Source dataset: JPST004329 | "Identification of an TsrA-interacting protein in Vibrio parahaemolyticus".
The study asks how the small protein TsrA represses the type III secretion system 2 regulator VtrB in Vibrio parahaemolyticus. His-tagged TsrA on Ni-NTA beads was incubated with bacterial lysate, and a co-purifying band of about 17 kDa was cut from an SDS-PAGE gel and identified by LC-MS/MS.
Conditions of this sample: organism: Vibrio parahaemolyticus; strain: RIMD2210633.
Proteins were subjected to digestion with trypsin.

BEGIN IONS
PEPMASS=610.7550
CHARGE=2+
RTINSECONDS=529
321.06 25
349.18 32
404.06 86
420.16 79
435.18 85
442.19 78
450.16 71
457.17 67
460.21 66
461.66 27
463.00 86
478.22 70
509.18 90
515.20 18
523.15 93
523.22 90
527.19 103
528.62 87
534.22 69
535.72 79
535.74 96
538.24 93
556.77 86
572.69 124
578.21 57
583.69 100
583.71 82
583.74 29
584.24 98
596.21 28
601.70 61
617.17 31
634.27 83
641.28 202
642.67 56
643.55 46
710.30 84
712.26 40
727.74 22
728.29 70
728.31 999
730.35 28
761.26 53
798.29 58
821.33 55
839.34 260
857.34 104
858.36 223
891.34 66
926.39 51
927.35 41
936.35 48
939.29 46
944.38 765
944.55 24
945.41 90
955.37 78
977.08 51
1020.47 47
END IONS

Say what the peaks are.
349.18 -> y(3)+ +DSK, 478.22 -> y(4)+ +E, 641.28 -> y(5)+ +Y, 728.31 -> y(6)+ +S, 857.34 -> y(7)+ +E, 944.38 -> y(8)+ +S, 460.21 -> y(4)-H2O+, 710.30 -> y(6)-H2O+, 839.34 -> y(7)-H2O+, 926.39 -> y(8)-H2O+, 927.35 -> y(8)-NH3+

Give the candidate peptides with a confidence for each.
EFSESYEDSK
How sure: 0.99